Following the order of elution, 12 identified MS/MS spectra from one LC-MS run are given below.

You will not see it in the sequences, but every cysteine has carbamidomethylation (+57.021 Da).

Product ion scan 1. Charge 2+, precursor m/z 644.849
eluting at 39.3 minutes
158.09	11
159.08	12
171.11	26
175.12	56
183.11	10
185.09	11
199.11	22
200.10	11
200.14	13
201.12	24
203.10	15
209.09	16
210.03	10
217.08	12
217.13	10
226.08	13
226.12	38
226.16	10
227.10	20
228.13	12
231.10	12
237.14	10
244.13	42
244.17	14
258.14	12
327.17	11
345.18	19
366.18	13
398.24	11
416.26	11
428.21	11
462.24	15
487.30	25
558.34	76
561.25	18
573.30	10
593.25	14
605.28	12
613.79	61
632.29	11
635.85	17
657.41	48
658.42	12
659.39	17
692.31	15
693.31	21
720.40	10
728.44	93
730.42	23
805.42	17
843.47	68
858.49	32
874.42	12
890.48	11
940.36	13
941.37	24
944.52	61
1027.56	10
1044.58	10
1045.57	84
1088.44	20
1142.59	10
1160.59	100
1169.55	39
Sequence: KDTTDAVAAQLR (0.99)
Formula: C53H93N17O20; Share of listed intensity explained: 59%; Order taken from the database: Q10-L11
Peak assignments:
y1-NH3	158.09
internal AV	171.11
y1	175.12
internal TT-H2O	185.09
internal AQ	200.10
internal TT	203.10
internal DT	217.08
b2-H2O	226.12
b2-NH3	227.10
b2	244.13
b3-H2O	327.17
b3	345.18
y3	416.26
b4-H2O	428.21
y4	487.30
y5	558.34
b5	561.25
b6	632.29
y6	657.41
y7	728.44
y8	843.47
y9	944.52
y10-H2O	1027.56
y10	1045.57
y11-H2O	1142.59
y11	1160.59

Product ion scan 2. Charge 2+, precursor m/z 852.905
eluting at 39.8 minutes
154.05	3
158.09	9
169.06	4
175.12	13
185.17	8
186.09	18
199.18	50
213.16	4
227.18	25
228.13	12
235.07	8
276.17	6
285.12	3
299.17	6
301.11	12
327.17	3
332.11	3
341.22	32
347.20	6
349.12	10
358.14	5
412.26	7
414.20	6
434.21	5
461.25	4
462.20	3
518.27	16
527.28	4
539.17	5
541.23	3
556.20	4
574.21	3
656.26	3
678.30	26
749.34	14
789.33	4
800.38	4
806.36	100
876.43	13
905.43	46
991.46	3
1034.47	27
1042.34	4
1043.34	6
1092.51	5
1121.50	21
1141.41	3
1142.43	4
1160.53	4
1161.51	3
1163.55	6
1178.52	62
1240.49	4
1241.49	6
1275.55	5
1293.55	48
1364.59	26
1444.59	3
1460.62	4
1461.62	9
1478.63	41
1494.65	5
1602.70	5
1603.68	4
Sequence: IINADGSEVGACGNATR (0.99)
Formula: C67H113N23O27S; Share of listed intensity explained: 81%; Order taken from the database: none
Peak assignments:
y1-NH3	158.09
y1	175.12
internal NA	186.09
a2	199.18
b2	227.18
internal IN	228.13
y2	276.17
internal INA	299.17
internal NAD	301.11
b3	341.22
y3	347.20
internal NADG	358.14
b4	412.26
internal INAD	414.20
y4	461.25
y5	518.27
b5	527.28
y6	678.30
y7	749.34
y8-NH3	789.33
b8	800.38
y8	806.36
y9	905.43
y10	1034.47
y11	1121.50
y12	1178.52
y13-H2O	1275.55
y13	1293.55
y14	1364.59
y15-H2O	1460.62
y15-NH3	1461.62
y15	1478.63

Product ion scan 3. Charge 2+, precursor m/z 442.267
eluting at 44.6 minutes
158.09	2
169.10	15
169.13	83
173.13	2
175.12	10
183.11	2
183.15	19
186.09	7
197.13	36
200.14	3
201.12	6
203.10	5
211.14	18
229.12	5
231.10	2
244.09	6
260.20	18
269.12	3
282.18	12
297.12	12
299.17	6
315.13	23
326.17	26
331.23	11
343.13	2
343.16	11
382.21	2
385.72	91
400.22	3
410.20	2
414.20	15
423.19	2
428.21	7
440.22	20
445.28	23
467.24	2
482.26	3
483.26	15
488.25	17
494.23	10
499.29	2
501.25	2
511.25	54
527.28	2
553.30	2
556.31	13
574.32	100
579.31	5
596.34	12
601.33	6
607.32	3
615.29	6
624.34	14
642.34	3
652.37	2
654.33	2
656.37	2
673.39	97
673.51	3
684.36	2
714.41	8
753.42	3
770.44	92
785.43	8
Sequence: IPVENALK (0.99)
Formula: C40H70N10O12; Share of listed intensity explained: 84%; Order taken from the database: L7-K8
Peak assignments:
internal NA-CO	158.09
internal PV-CO	169.13
a2	183.15
internal NA	186.09
internal PV	197.13
internal VE-CO	201.12
b2	211.14
internal VE	229.12
internal EN	244.09
y2	260.20
internal ENA-H2O	297.12
internal NAL	299.17
internal ENA	315.13
internal PVE	326.17
y3	331.23
internal VEN	343.16
y7++	385.72
internal VENA	414.20
internal ENAL	428.21
internal PVEN	440.22
y4	445.28
internal PVENA	511.25
b5	553.30
y5-H2O	556.31
y5	574.32
a6	596.34
b6-NH3	607.32
b6	624.34
y6-NH3	656.37
y6	673.39
y7-NH3	753.42
y7	770.44

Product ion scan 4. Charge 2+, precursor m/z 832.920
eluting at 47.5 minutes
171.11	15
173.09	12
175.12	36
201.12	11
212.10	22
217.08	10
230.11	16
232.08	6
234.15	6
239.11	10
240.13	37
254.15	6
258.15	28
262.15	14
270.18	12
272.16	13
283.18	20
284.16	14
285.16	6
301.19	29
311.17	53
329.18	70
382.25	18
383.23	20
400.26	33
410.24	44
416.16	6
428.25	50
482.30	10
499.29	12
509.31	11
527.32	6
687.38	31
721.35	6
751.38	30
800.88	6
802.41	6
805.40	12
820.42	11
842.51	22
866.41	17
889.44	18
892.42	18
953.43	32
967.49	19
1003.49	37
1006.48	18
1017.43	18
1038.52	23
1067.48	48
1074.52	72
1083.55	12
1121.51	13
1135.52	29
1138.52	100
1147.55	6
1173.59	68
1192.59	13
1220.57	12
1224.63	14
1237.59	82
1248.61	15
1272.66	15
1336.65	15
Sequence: VGTAVVANSDGTMSLSR (0.99)
Formula: C67H117N21O26S; Share of listed intensity explained: 57%; Order taken from the database: V1-T3, G11-L15
Peak assignments:
internal AV	171.11
internal TA	173.09
y1	175.12
internal SL	201.12
internal GTA-H2O	212.10
internal GTA	230.11
b3-H2O	240.13
internal TAV-H2O	254.15
b3	258.15
y2	262.15
internal AVV	270.18
internal TAV	272.16
internal VAN	285.16
a4	301.19
b4-H2O	311.17
b4	329.18
a5	400.26
b5-H2O	410.24
b5	428.25
b6-H2O	509.31
b6	527.32
y7	751.38
y8	866.41
y9	953.43
y10	1067.48
y11	1138.52
y12	1237.59
y13	1336.65

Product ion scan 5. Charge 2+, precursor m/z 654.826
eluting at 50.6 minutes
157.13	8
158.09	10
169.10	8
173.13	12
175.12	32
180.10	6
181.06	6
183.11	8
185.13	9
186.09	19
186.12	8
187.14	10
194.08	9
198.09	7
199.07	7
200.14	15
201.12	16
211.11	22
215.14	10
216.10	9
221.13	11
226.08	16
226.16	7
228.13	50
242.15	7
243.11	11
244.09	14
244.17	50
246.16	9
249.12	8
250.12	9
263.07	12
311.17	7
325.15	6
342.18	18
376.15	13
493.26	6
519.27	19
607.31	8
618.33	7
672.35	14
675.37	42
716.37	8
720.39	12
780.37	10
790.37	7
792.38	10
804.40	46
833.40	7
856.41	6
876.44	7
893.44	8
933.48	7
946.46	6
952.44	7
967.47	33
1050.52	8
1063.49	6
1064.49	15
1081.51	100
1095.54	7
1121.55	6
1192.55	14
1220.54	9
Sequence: VQNYEGVCIAR (0.99)
Formula: C55H89N17O18S; Share of listed intensity explained: 51%; Order taken from the database: V1-Q2, G6-V7, C8-I9
Peak assignments:
internal IA-CO	157.13
y1-NH3	158.09
y1	175.12
internal IA	185.13
a2	200.14
b2-NH3	211.11
b2	228.13
internal QN	243.11
y2	246.16
b3-NH3	325.15
b3	342.18
y4	519.27
y6	675.37
y7	804.40
y8	967.47
b9	1063.49
y9-NH3	1064.49
y9	1081.51
y10-NH3	1192.55

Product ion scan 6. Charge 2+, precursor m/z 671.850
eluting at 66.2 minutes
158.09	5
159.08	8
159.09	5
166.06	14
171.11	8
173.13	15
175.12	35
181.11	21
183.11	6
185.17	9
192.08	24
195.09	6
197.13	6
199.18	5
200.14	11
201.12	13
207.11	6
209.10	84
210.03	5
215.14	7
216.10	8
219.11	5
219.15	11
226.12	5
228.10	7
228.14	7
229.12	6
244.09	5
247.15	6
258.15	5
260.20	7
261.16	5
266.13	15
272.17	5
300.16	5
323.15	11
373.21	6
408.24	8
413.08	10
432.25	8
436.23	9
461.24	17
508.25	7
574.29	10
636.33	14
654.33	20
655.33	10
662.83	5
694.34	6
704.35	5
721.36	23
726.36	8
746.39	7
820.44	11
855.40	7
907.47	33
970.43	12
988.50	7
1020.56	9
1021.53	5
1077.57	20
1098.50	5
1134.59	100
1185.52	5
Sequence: AHGGLSVFGGVGER (0.99)
Formula: C58H91N19O18; Share of listed intensity explained: 62%; Order taken from the database: G9-E13
Peak assignments:
y1-NH3	158.09
internal GL	171.11
internal LS-CO	173.13
y1	175.12
a2	181.11
internal LS-H2O	183.11
internal HG	195.09
internal LS	201.12
b2	209.10
internal VF-CO	219.15
internal GGL	228.14
internal VF	247.15
internal GLS	258.15
b3	266.13
b4	323.15
a5	408.24
b5	436.23
y6	574.29
y13++	636.33
y7	721.36
y8	820.44
y9	907.47
y10	1020.56
b12-H2O	1021.53
y11	1077.57
y12	1134.59

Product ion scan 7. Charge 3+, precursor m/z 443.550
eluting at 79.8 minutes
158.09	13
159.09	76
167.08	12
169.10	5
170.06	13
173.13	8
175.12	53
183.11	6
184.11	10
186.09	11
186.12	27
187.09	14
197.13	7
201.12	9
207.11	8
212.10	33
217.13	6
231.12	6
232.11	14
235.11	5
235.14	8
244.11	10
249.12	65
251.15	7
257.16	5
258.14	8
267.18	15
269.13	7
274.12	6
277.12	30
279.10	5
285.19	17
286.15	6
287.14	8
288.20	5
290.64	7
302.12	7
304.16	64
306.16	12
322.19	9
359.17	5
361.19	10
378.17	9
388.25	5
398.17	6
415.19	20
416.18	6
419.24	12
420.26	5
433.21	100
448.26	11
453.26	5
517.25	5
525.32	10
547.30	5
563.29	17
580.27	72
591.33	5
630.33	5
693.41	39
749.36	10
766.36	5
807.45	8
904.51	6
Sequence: GKVYDWFEER (0.99)
Formula: C62H85N15O18; Share of listed intensity explained: 64%; Order taken from the database: G1-K2
Peak assignments:
y1-NH3	158.09
imm W	159.09
b2-NH3	169.10
y1	175.12
b2	186.12
internal FE-CO	249.12
b3-H2O	267.18
internal DW-CO	274.12
internal FE	277.12
internal YD	279.10
b3	285.19
y2-H2O	286.15
y2-NH3	287.14
y4++	290.64
internal DW	302.12
y2	304.16
internal VYD	378.17
y3-H2O	415.19
y3-NH3	416.18
a4	420.26
y3	433.21
b4	448.26
b5	563.29
y4	580.27
b6	749.36
y5	766.36

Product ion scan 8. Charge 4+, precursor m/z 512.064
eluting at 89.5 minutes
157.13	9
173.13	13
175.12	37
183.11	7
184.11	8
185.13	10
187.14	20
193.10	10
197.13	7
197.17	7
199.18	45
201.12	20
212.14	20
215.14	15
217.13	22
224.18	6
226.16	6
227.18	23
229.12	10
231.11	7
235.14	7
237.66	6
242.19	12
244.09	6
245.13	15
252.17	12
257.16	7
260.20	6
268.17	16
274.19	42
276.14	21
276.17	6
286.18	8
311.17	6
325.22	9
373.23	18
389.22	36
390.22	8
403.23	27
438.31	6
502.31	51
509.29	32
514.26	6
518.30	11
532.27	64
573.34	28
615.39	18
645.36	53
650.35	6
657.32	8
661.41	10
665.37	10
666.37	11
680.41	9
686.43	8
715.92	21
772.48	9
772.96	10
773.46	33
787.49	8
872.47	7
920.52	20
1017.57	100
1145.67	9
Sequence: M[+15.9949]KLIIATIKPFKLEEVR (0.99)
Formula: C95H165N23O24S; Share of listed intensity explained: 85%; Order taken from the database: M1-K2
Peak assignments:
internal IA-CO	157.13
y1	175.12
internal IA	185.13
internal TI-CO	187.14
internal TI-H2O	197.13
internal LI-CO	199.18
internal EV-CO	201.12
b2-CH4SO	212.14
internal TI	215.14
internal PF-CO	217.13
internal KP	226.16
internal LI	227.18
internal EV	229.12
internal KL	242.19
internal PF	245.13
y2-NH3	257.16
internal IAT-H2O	268.17
y2	274.19
b2	276.14
internal FK	276.17
internal IAT	286.18
b3-CH4SO	325.22
internal KPF	373.23
b3	389.22
y3	403.23
b4-CH4SO	438.31
b4	502.31
y8++	509.29
y4-H2O	514.26
internal FKLE	518.30
y4	532.27
y9++	573.34
b5	615.39
y5	645.36
y11++	680.41
b6	686.43
y12++	715.92
y13++	772.48
y6	773.46
b7	787.49
y7	920.52
y8	1017.57
y9	1145.67

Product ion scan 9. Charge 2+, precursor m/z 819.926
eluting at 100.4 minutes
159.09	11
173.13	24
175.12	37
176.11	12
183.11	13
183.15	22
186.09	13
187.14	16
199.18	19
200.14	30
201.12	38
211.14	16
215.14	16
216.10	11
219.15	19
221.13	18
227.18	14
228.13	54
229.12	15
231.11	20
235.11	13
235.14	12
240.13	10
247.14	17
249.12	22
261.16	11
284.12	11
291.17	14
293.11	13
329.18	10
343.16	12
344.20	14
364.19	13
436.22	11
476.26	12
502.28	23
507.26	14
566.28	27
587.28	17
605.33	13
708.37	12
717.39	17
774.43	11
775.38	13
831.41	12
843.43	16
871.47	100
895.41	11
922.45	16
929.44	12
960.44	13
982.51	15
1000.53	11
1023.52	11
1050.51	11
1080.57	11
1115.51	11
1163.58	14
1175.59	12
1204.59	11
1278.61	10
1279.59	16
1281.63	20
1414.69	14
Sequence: VFINDKFTELCPR (0.90)
Formula: C74H115N19O21S; Share of listed intensity explained: 12%; Order taken from the database: V1-F2, N4-K6, T8-P12
Peak assignments:
y1	175.12
a2	219.15
b2	247.14
b6	717.39
y6	775.38
y7	922.45
y10	1279.59

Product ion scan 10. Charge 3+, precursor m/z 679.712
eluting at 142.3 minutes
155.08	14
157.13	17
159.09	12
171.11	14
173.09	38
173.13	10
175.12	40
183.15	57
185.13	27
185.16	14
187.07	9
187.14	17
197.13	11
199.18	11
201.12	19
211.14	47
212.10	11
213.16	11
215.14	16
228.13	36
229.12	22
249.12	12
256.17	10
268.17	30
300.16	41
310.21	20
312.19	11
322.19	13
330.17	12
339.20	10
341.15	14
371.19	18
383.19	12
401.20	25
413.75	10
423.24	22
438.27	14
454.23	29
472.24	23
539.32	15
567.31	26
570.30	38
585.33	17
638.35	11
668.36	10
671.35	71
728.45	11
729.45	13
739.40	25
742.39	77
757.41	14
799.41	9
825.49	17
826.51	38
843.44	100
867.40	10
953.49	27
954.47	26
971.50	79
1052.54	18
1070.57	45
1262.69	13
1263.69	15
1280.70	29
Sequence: ATLDALATPIVQTATFTFR (0.99)
Formula: C93H149N23O28; Share of listed intensity explained: 87%; Order taken from the database: A1-T2, L3-D4, A7-T8, P9-I10
Peak assignments:
b2-H2O	155.08
internal AL-CO	157.13
b2	173.09
y1	175.12
internal PI-CO	183.15
internal AL	185.13
internal IV-CO	185.16
internal DA	187.07
internal TL-CO	187.14
internal TL-H2O	197.13
internal LD-CO	201.12
internal PI	211.14
internal IV	213.16
internal TL	215.14
internal VQ	228.13
internal LD	229.12
internal TF	249.12
internal ALA	256.17
b3-H2O	268.17
internal LDA	300.16
internal PIV	310.21
internal TPI	312.19
y2	322.19
internal TLD	330.17
internal DALA	371.19
b4-H2O	383.19
b4	401.20
y3	423.24
internal PIVQ	438.27
b5-H2O	454.23
b5	472.24
internal PIVQT	539.32
b6-H2O	567.31
y4	570.30
b6	585.33
b7-H2O	638.35
y5	671.35
b8-H2O	739.40
y6	742.39
b8	757.41
y7	843.44
y8-H2O	953.49
y8-NH3	954.47
y8	971.50
y9-H2O	1052.54
y9	1070.57
y11-H2O	1262.69
y11-H2O isotope	1263.69
y11	1280.70

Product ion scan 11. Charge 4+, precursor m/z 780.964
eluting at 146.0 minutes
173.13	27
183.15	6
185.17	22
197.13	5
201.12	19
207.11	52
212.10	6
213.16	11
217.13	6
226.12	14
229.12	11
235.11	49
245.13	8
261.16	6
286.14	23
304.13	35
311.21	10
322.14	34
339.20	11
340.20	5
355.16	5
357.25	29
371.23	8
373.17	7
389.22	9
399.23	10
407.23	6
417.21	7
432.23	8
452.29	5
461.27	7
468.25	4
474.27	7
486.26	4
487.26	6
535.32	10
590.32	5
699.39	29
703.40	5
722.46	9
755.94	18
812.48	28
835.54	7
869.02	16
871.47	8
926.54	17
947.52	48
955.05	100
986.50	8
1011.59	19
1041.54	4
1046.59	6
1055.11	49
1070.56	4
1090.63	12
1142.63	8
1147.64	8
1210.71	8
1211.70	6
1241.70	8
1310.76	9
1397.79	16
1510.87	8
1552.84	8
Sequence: VIPNKLLGVLSM[+15.9949]AAVPAGLITVPFIESINK (0.90)
Formula: C145H246N34O39S; Share of listed intensity explained: 17%; Order taken from the database: V1-I2, P3-G8, V9-I20, P23-F24, S27-I28, N29-K30
Peak assignments:
a2	185.17
b2	213.16
y2	261.16
b4-NH3	407.23
y4	461.27
y8++	474.27
b5-NH3	535.32
y5	590.32
y6	703.40
b8	835.54
y8	947.52
y9	1046.59
y10	1147.64
y27-NH3++	1397.79

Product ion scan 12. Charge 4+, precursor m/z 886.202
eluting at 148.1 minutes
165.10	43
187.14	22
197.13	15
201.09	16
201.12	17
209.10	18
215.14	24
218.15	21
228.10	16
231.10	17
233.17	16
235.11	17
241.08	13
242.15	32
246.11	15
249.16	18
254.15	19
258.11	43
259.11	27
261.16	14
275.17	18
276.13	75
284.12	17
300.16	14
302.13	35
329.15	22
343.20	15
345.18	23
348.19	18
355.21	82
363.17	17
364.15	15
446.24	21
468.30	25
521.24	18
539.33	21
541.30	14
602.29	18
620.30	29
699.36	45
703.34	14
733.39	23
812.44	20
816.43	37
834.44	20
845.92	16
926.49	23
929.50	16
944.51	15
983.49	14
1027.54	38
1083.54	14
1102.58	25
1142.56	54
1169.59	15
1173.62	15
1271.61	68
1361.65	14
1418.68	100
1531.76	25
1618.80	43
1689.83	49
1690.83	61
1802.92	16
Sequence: FQTSAIMALQEASEAYLVGLFEDTNLCAIHAK (0.90)
Formula: C157H245N39O50S2; Share of listed intensity explained: 51%; Order taken from the database: F1-Q2, T3-G19, A31-K32
Peak assignments:
internal EA	201.09
y2-NH3	201.12
internal HA	209.10
y2	218.15
internal LF-CO	233.17
internal AY	235.11
internal LQ	242.15
internal QE	258.11
b2-NH3	259.11
internal LF	261.16
b2	276.13
internal QEA	329.15
internal AYL	348.19
y3	355.21
internal EAY	364.15
y4	468.30
y5	539.33
y6	699.36
y7	812.44
y8	926.49
y9	1027.54
y10	1142.56
y11	1271.61
b13-NH3	1361.65
y12	1418.68
y13	1531.76

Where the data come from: Protein digestion was performed with trypsin. MS used: Q Exactive.